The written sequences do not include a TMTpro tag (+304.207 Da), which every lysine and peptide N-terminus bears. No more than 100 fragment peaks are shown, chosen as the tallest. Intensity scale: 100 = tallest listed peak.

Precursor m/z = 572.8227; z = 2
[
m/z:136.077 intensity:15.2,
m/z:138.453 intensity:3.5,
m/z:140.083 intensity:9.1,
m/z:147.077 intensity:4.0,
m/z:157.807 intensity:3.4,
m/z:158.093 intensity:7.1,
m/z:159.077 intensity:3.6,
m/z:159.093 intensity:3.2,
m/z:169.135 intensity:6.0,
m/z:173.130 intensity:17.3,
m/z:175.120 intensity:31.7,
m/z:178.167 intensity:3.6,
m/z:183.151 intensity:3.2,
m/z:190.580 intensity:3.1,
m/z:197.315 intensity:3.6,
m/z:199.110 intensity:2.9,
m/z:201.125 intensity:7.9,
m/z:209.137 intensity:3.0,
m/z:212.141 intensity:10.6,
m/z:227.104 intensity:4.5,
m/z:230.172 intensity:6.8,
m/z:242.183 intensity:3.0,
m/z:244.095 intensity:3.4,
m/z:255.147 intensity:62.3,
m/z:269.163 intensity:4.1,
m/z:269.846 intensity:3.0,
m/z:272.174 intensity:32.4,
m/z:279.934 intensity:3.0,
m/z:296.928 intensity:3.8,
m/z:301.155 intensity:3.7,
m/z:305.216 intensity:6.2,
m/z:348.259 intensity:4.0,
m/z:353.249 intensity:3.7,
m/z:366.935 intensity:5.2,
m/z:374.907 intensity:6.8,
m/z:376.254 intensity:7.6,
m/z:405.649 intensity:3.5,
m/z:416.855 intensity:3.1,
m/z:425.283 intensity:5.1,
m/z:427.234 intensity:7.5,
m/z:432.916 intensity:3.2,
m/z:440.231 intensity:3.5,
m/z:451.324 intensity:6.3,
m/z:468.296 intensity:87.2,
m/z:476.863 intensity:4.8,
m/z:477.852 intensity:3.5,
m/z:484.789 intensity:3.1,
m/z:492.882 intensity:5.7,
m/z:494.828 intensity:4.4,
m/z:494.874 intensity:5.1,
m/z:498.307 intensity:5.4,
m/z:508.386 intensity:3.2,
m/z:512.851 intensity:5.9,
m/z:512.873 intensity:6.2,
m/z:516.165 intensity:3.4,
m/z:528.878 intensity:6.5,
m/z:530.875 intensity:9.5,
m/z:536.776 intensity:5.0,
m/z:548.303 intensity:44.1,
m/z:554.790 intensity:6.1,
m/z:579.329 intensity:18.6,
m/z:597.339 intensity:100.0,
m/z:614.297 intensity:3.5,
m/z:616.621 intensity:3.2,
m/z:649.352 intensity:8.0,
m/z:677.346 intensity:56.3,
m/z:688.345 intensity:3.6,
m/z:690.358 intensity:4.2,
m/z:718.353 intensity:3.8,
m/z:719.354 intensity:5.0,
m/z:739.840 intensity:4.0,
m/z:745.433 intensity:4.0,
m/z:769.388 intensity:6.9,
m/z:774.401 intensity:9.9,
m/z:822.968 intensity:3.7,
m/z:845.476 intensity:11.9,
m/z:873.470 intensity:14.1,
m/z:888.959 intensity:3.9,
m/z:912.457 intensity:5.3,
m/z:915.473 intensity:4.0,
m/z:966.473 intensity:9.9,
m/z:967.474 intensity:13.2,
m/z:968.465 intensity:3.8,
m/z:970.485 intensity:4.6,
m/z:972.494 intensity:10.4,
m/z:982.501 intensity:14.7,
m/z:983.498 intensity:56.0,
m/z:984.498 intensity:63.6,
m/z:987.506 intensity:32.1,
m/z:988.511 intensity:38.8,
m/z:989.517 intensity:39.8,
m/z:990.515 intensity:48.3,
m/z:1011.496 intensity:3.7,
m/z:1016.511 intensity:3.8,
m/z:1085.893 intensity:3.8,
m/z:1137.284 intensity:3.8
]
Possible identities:
1. AGDEPVPR	98%
Modifications: only the fixed ones | Monoisotopic mass: 1143.6209 Da | Cleavages seen: 6 of 7 | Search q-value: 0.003 | Source protein: Capping protein-inhibiting regulator of actin dynamics (Cracd, Q5PR69) | Residues: 764-771 | Organism: Mus musculus | Order not shown by the fragments: G2-D3
Assignments:
597.339: y5
468.296: y4
255.147: y2-NH3
677.346: b4
548.303: b3
272.174: y2
175.120: y1
579.329: y5-H2O
873.470: b6
845.476: a6
774.401: b5
649.352: a4
376.254: b1
158.093: y1-NH3
769.388: y7
305.216: whole tag
227.104: internal-EP
348.259: a1
199.110: internal-EP-CO

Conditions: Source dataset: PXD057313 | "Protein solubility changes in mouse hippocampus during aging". The origin of the sample is Mus musculus. The study examines how protein solubility changes in the mouse hippocampus during aging, profiling soluble and insoluble protein fractions. Samples from different ages and fractions were labelled with 18-plex TMT, pooled, and fractionated by basic pH reverse phase chromatography, so each run holds all conditions. Experimental condition: run type: fraction series; material: hippocampus; fraction: 15. Cleavage enzyme: trypsin. Which instrument and fragmentation? Orbitrap Exploris 480 and HCD.